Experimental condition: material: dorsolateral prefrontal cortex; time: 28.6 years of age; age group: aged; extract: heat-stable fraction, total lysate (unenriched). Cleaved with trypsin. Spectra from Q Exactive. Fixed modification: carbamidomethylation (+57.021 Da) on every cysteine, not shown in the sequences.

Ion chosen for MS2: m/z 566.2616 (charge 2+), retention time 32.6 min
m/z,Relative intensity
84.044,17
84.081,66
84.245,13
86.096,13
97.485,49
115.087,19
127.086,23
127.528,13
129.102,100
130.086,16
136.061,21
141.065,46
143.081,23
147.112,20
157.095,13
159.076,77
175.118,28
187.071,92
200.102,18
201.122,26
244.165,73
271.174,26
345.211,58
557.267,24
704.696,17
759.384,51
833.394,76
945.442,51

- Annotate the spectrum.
  * 84.044 = immonium E-H2O
* 84.081 = immonium K-NH3
* 129.102 = y(1)-H2O
* 130.086 = y(1)-NH3
* 147.112 = y(1)
* 159.076 = a(2)
* 187.071 = b(2)
* 201.122 = int. VT
* 244.165 = y(2)
* 345.211 = y(3)
* 759.384 = y(7)
* 945.442 = y(9)

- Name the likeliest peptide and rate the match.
  #1 GEGEDEAVTPK | 0.99

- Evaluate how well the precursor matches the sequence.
  The calculated m/z equals 566.2619; accordingly, the error equals -0.4 ppm.